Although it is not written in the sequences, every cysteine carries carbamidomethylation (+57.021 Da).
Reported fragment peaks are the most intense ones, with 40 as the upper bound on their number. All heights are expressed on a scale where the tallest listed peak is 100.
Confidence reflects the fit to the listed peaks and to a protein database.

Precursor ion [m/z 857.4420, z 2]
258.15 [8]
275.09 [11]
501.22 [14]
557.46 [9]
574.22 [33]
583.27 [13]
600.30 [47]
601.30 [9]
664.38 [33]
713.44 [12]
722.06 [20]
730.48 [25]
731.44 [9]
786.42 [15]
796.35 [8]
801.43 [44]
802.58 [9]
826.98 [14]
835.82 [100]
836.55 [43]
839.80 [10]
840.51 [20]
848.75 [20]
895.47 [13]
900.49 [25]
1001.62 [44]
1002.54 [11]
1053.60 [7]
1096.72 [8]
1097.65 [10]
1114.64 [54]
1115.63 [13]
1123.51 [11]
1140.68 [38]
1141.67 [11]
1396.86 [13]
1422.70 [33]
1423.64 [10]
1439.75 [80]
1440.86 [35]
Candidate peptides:
1) [+43.0058]-VEDNVLTVARPSDQK | 90%
Calculated monoisotopic mass: 1712.8693 Da | Matched intensity: 77% | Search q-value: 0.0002 | Protein match: Large ribosomal subunit protein uL6 (rplF, P46898) | Protein positions: 46-60 | Residues whose order the peaks leave open: V1-E2, P11-D13, Q14-K15
Peak annotations: y2-NH3+ 258.15; y2+ 275.09; b4+ 501.22; y5+ 574.22; b5-NH3+ 583.27; b5+ 600.30; b5+ M+1 601.30; y12++ 664.38; b6+ 713.44; y13++ 722.06; y6+ 730.48; y6+ M+1 731.44; y14++ or a7+ 786.42; b7-H2O+ 796.35; y7+ 801.43; y7+ M+1 802.58; prec-H2O++ 848.75; b8-H2O+ 895.47; y8+ 900.49; y9+ 1001.62; y9+ M+1 1002.54; y10-H2O+ 1096.72; y10-NH3+ 1097.65; y10+ 1114.64; y10+ M+1 1115.63; b10-NH3+ 1123.51; b10+ 1140.68; b10+ M+1 1141.67; b13-NH3+ 1422.70; b13-NH3+ M+1 1423.64; b13+ 1439.75; b13+ M+1 1440.86

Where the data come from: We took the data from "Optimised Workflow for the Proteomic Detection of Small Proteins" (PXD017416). The material is from Bacillus subtilis subsp. subtilis str. 168. Experimental condition: strain: 168 trp+; material: cells; extract: Lys-C digest; method: LTQ Orbitrap Elite, CID. The fragmentation method was CID. Expect fragment mass errors of up to 0.5 m/z.